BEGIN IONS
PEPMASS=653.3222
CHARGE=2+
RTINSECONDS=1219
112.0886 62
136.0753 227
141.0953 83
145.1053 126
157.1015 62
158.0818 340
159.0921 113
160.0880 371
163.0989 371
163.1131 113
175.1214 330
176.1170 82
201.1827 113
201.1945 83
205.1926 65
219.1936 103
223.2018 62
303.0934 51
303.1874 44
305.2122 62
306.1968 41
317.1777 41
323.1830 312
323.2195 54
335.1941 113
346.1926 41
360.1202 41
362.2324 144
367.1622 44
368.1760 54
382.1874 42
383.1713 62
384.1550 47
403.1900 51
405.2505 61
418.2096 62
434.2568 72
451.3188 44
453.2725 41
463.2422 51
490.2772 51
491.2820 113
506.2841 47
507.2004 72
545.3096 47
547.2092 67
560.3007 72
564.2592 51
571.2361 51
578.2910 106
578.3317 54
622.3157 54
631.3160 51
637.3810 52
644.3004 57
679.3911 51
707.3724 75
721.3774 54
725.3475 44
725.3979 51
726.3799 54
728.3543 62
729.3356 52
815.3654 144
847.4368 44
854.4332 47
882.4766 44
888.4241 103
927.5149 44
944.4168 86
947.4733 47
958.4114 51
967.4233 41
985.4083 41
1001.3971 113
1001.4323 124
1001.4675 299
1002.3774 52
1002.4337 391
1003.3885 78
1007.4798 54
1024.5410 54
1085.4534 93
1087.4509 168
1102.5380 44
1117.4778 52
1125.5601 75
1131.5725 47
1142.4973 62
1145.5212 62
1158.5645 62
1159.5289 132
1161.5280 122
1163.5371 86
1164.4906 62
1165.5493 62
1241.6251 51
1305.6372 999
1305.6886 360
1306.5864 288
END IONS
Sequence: (itraq8)-GESFYQDR
How sure: probable
PTMs: an iTRAQ 8-plex tag on the N-terminus | Formula: C50[13C]7H84N15[15N]O19 | Protein match: Arginine--tRNA ligase, cytoplasmic (WWC1, A0ABI7YVE8) | Location: 1483-1490 | Measured neutral mass: 1304.630 Da
What each peak is: 112.09 (immonium R-17); 136.08 (immonium Y); 175.12 (y1); 305.21 (whole tag); 362.23 (b1); 418.21 (y3); 491.28 (b2); 560.30 (b3-18); 707.37 (b4-18); 728.35 (y5); 815.37 (y6); 888.42 (b5); 944.42 (y7); 1305.64 (p)

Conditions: The sample is from Felis catus. Conditions of this sample: time: 7 days post-infection. Proteolysis: trypsin. MS used: TripleTOF 5600.